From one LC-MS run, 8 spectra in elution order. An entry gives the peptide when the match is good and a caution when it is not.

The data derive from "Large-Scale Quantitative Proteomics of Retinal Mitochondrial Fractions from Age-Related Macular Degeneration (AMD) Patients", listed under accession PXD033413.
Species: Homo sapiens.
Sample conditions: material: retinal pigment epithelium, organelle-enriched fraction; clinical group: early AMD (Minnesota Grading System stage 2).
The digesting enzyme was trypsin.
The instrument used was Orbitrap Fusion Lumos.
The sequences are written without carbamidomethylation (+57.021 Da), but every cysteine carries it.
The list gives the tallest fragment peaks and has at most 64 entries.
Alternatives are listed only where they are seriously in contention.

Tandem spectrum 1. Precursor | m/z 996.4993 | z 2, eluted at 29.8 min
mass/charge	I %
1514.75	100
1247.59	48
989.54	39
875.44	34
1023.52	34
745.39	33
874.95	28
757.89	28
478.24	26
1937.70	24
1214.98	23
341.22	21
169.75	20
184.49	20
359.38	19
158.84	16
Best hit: ATAPHPAVHSPSAEVTYTR - 60%
Neutral mass: 1990.984 Da
What each peak is: y9 (1023.52); y11 (1247.59); y14 (1514.75); y14^2 (757.89); y16^2 (874.95); b5 (478.24); b8 (745.39)

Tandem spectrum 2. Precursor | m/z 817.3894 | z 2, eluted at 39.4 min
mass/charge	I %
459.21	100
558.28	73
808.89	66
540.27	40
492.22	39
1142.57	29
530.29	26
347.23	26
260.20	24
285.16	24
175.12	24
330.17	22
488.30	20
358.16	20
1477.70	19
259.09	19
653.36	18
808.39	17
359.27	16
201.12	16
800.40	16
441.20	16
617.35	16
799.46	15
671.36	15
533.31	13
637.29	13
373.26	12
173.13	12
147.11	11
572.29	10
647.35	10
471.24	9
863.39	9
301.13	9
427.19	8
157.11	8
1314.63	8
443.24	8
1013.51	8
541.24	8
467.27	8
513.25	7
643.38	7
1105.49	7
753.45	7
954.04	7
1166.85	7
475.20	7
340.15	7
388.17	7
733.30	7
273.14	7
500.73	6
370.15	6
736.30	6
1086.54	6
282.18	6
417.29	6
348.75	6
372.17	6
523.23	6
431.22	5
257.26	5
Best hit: RYGDEELHLCVSR - 99%
Mods: only the fixed ones
Monoisotopic mass: 1632.7678 Da
Mass error: -2.2 ppm
Cleavages seen: 8 of 12
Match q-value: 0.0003
Source protein: Insulin receptor (INSR, P06213)
Protein positions: 890-902
Species: Homo sapiens
Neutral mass: 1632.764 Da
What each peak is: y1 (175.12); y8 (1013.51); y9 (1142.57); y11 (1314.63); y12 (1477.70); b4 (492.22); b7 (863.39); b8^2 (500.73); b10^2 (637.29); y1-H2O (157.11); b4-NH3 (475.20); b6-NH3 (733.30); prec-H2O^2 (808.39); prec-NH3^2 (808.89)

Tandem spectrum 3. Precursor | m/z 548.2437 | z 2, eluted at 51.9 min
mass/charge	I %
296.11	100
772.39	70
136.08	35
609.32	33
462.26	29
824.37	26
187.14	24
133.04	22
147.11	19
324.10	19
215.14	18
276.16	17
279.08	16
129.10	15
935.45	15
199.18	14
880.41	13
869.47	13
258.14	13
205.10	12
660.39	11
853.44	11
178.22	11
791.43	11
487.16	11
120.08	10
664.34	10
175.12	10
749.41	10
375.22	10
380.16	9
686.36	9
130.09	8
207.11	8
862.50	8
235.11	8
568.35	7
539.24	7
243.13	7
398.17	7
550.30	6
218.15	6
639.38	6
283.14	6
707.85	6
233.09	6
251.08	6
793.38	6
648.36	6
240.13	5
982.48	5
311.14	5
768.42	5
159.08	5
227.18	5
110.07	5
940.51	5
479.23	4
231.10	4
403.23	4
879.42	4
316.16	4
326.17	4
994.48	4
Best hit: CYYFSVEK - 99%
Mods: only the fixed ones
Monoisotopic mass: 1094.4743 Da
Mass error: -1.3 ppm
Cleavages seen: 7 of 7
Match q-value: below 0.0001
Source protein: Collectin-12 (COLEC12, Q5KU26)
Protein positions: 618-625
Species: Homo sapiens
Neutral mass: 1094.473 Da
What each peak is: y1 (147.11); y2 (276.16); y3 (375.22); y4 (462.26); y5 (609.32); y6 (772.39); y7 (935.45); b2 (324.10); b3 (487.16); y1-H2O (129.10); y1-NH3 (130.09); y2-H2O (258.14); a1 (133.04); a2 (296.11); prec-H2O^2 (539.24); internal FS-CO (207.11); internal FS (235.11); internal YF-CO (283.14); internal YF (311.14); internal YFS-H2O (380.16); internal YFS (398.17); immonium F (120.08); immonium Y (136.08)

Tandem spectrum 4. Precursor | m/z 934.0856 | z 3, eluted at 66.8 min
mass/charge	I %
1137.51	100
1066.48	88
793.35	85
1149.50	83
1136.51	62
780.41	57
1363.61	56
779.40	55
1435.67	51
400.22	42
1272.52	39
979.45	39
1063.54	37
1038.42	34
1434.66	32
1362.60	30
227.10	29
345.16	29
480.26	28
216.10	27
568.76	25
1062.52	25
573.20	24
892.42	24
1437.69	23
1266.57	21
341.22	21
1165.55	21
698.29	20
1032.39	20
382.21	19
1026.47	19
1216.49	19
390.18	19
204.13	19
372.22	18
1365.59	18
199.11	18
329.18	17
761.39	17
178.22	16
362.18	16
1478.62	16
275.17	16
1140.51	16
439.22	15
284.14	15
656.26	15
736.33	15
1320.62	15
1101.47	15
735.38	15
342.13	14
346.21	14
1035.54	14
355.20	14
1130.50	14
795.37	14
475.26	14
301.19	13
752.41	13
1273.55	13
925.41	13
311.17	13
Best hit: QGGFLPGGGSLHSTMTPHGPDADCFEK - 60%
Neutral mass: 2799.235 Da
What each peak is: y9 (1038.42); y11 (1272.52); y22^2 (1149.50); b4 (390.18); a4 (362.18)
Apparently also in the isolation window: RPPEPTTPWQEDPEPEDENLYEK (3+, m/z 932.76): b4 (480.26); b7 (779.40); y9 (1136.51); y11 (1362.60); b12 (1434.66)

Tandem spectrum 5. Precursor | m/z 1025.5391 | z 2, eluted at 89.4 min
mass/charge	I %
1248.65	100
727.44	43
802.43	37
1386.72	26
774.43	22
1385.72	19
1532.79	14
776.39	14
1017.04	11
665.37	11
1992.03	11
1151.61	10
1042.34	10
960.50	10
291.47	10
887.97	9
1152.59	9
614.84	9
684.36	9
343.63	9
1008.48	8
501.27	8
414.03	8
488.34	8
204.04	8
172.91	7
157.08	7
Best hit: FKELFHPYAESLVSGIGR - 90%
Mods: none
Monoisotopic mass: 2049.0684 Da
Mass error: -2.3 ppm
Cleavages seen: 5 of 17
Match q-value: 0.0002
Source protein: Apolipoprotein A-V (APOA5, Q6Q788)
Protein positions: 187-204
Species: Homo sapiens
Neutral mass: 2049.064 Da
What each peak is: y11 (1151.61); y12 (1248.65); y13 (1385.72); y14 (1532.79); y16^2 (887.97); b5 (665.37); b6 (802.43); y13-H2O^2 (684.36); b4-NH3 (501.27); a6 (774.43); prec-NH3^2 (1017.04); y13 M+1 (1386.72)

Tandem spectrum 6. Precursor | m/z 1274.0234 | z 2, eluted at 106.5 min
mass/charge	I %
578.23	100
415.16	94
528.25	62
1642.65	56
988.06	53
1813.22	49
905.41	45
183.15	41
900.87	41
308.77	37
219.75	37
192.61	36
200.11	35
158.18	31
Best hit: LPGMEYVDGDFQCHTFDSSNVE - 60%
Neutral mass: 2546.032 Da
What each peak is: y14 (1642.65); b5 (528.25); b8 (905.41); a2 (183.15); internal PGME (415.16); internal PGMEY (578.23)

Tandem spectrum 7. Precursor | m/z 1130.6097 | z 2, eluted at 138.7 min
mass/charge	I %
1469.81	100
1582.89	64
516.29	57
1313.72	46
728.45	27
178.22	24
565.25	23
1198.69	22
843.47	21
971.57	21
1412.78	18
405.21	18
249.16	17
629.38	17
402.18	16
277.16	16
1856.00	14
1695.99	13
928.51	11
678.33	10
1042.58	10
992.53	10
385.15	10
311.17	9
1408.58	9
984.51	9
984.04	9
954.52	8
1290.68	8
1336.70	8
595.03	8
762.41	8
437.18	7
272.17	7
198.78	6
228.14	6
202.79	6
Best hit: YLQCILGVDNIKDVIPFPR - 99%
Mods: only the fixed ones
Monoisotopic mass: 2259.2086 Da
Mass error: -1.6 ppm
Cleavages seen: 14 of 18
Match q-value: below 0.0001
Source protein: Asparaginyl-tRNA synthetase (NARS2, Q96I59)
Protein positions: 452-470
Species: Homo sapiens
Neutral mass: 2259.205 Da
What each peak is: y2 (272.17); y4 (516.29); y5 (629.38); y6 (728.45); y7 (843.47); y8 (971.57); y10 (1198.69); y11 (1313.72); y12 (1412.78); y13 (1469.81); y14 (1582.89); y15 (1695.99); y16 (1856.00); y16^2 (928.51); y17^2 (992.53); b2 (277.16); b3 (405.21); b4 (565.25); b5 (678.33); y17-NH3^2 (984.04); a2 (249.16); internal NI (228.14); internal LQC (402.18)

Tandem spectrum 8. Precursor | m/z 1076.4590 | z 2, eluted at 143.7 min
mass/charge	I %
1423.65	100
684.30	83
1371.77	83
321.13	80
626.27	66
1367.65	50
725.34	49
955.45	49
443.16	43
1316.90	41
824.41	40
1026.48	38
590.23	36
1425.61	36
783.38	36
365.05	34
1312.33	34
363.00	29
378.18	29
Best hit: [+42.0106]-MFFTCGPNEAMVVSGFCR - 90%
Mods: acetylation on the N-terminus
Monoisotopic mass: 2150.9046 Da
Mass error: -0.5 ppm
Cleavages seen: 7 of 17
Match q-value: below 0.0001
Source protein: Flotillin-1 (FLOT1, O75955)
Protein positions: 1-18
Species: Homo sapiens
Neutral mass: 2150.903 Da
What each peak is: y5 (626.27); y6 (725.34); y7 (824.41); y8 (955.45); y9 (1026.48); y13 (1423.65); b2 (321.13)